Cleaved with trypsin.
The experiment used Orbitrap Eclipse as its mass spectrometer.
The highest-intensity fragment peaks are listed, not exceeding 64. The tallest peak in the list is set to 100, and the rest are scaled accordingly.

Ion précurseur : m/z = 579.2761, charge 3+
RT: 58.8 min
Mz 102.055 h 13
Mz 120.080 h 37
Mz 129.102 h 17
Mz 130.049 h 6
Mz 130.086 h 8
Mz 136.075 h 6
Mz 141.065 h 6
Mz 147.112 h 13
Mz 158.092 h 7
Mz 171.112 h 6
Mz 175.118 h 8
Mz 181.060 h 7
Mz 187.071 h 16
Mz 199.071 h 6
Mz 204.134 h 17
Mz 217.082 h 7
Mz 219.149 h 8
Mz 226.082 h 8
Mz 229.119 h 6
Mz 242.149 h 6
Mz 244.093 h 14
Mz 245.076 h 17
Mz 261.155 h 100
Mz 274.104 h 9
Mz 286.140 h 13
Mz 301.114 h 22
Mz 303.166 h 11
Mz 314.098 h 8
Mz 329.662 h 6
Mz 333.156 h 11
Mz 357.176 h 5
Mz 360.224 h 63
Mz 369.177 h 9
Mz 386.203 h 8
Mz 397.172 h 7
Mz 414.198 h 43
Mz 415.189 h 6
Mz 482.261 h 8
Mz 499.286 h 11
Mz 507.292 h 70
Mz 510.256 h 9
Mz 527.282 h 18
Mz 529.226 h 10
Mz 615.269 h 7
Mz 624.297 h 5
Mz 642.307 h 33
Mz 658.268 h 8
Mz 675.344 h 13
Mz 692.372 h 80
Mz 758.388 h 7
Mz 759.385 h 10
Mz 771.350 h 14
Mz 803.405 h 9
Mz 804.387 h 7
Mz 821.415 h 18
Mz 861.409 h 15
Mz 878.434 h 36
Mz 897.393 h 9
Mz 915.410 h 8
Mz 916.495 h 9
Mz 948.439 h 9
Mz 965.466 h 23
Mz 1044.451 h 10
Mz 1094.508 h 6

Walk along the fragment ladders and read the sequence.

The precursor appears at m/z 579.2761 with charge 3+; its neutral mass is 1734.806 Da.

y ions, from the C-terminus, starting at water plus a proton (19.018):
y1 147.112: +128.094 = K
y2 204.134: +57.022 = G
y3 261.155: +57.021 = G
y4 360.224: +99.069 = V
y5 507.292: +147.068 = F
y7 692.372: +185.080 = a gap that may be A + N, or G + Q (this step gives no order)
y8 821.415: +129.043 = E
y9 878.434: +57.019 = G
y10 965.466: +87.032 = S
y11 1094.508: +129.042 = E
Going from the last y ion to the whole peptide (MH+): 641.31 = a gap (residues unknown)

b series, reading in from the N-terminus, initial value a proton (1.007):
b2 171.112: +170.105 = a gap that may be A + V, or G + L/I (this step gives no order)
b3 286.140: +115.028 = D
b4 414.198: +128.058 = Q
b5 527.282: +113.084 = L/I
b6 642.307: +115.025 = D
b7 771.350: +129.043 = E
b9 915.410: +144.060 = a gap that may be G + S (this step gives no order)
b10 1044.451: +129.041 = E

Partial sequence: [170.105 Da]DQLDESGE[185.080 Da]FVGGK. Mass does not tell L from I, so L stands for either.

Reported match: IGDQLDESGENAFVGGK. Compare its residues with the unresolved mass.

IG accounts for the 170.105 gap (calc. 170.106).
NA accounts for the 185.080 gap (calc. 185.080).
Whole peptide: calculated 1734.806 Da, measured 1734.806.

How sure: 99%
Peak annotations: 102.055: imm E; 120.080: imm F; 129.102: y1-H2O; 130.086: y1-NH3; 147.112: y1; 171.112: b2; 187.071: GE internal; 199.071: ES-H2O internal; 204.134: y2; 217.082: ES internal; 229.119: LD internal; 242.149: QL internal; 244.093: DQ internal; 245.076: DE internal; 261.155: y3; 274.104: ESG internal; 286.140: b3; 301.114: GDQ internal; 333.156: NAF internal; 357.176: DQL internal; 360.224: y4; 386.203: a4; 397.172: b4-NH3; 414.198: b4; 499.286: a5; 507.292: y5; 510.256: b5-NH3; 527.282: b5; 624.297: b6-H2O; 642.307: b6; 675.344: y7-NH3; 692.372: y7; 771.350: b7; 803.405: y8-H2O; 804.387: y8-NH3; 821.415: y8; 861.409: y9-NH3; 878.434: y9; 897.393: b9-H2O; 915.410: b9; 948.439: y10-NH3; 965.466: y10; 1044.451: b10; 1094.508: y11